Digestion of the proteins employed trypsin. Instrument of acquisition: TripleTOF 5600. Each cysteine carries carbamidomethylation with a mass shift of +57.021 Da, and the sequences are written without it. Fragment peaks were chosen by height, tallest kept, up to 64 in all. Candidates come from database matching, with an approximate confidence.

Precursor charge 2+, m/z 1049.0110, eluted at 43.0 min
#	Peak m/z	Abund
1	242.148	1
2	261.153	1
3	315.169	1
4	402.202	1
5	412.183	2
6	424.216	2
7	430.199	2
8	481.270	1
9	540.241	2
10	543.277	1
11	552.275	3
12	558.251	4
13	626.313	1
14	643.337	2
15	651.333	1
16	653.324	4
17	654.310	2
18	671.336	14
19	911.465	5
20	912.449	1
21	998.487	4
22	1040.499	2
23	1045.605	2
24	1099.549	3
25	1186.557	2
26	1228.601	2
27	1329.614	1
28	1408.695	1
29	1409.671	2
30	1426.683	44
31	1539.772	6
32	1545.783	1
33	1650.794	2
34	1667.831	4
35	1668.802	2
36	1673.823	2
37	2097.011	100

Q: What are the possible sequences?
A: AGDSVQLPTETSPYVQYNK 99%

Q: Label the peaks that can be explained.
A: {"2097.011": "parent", "1426.683": "y(12)", "671.336": "b(7)", "1539.772": "y(13)", "911.465": "y(7)", "558.251": "b(6)", "998.487": "b(10)", "653.324": "b(7)-18", "1667.831": "y(14)", "552.275": "y(4)", "1099.549": "y(9)", "424.216": "y(3)", "430.199": "b(5)", "1650.794": "y(14)-17", "654.310": "b(7)-17", "1409.671": "y(12)-17", "1040.499": "parent-17(2+)", "1228.601": "y(10)", "540.241": "b(6)-18", "643.337": "a(7)", "1673.823": "b(16)", "412.183": "b(5)-18", "1186.557": "b(12)", "1329.614": "y(11)", "1408.695": "y(12)-18", "261.153": "y(2)", "651.333": "y(5)", "402.202": "a(5)", "242.148": "internal QL"}

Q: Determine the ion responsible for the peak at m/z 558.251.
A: Assignment for m/z 558.251: b(6), i.e. the first 6 residues (AGDSVQ), charge 1+.